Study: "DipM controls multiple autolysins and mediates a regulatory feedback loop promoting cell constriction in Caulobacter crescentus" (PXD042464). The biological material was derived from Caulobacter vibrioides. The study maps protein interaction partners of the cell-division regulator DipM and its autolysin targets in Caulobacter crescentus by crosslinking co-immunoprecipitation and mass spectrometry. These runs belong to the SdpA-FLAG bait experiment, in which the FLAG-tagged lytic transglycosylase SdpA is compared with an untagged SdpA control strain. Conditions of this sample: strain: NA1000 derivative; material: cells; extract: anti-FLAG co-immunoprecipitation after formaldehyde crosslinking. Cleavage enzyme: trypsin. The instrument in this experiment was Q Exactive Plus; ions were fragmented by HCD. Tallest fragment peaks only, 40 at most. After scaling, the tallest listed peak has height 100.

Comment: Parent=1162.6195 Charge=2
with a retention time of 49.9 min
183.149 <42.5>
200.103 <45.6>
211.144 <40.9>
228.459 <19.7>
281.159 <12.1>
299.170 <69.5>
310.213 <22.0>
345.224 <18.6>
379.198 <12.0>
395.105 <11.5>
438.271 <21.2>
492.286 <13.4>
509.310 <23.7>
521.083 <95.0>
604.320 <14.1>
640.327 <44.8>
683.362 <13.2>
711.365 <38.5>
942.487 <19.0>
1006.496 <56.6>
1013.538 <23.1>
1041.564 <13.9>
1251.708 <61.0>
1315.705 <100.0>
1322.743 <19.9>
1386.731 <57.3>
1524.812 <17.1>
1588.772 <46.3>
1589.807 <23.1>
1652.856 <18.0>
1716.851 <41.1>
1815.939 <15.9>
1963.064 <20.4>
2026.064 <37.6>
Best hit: QAVPLVQSDAPLVGTGM(ox)EAVVAR (confidence 90%)
Modifications: oxidation on M17
Calculated mass: 2323.2206 Da
Mass error: +1.7 ppm
Intensity explained: 76%
Cleavages seen: 9 of 22
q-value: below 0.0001
From protein: DNA-directed RNA polymerase subunit beta (rpoB, B8GZW7)
Protein's organism: Caulobacter vibrioides
Precursor neutral mass: 2323.224 Da
Order taken from the database: Q1-A2, P4-L5, S8-D9, P11-V13, G14-V20, V21-R23
Fragment annotation: y13 1315.705, b3 299.170, y13-CH4SO 1251.708, y14 1386.731, y10 1006.496, y16 1588.772, b2 200.103, int. PLVQSD 640.327, int. PL-CO 183.149, y17 1716.851, int. PL 211.144, y20 2026.064, b5 509.310, y20^2 1013.538, int. VPL 310.213, int. PLVQ 438.271, y14-CH4SO 1322.743, y3 345.224, y17-CH4SO 1652.856, y18 1815.939, y11-CH4SO 1041.564, b5-NH3 492.286, b3-H2O 281.159, b4-NH3 379.198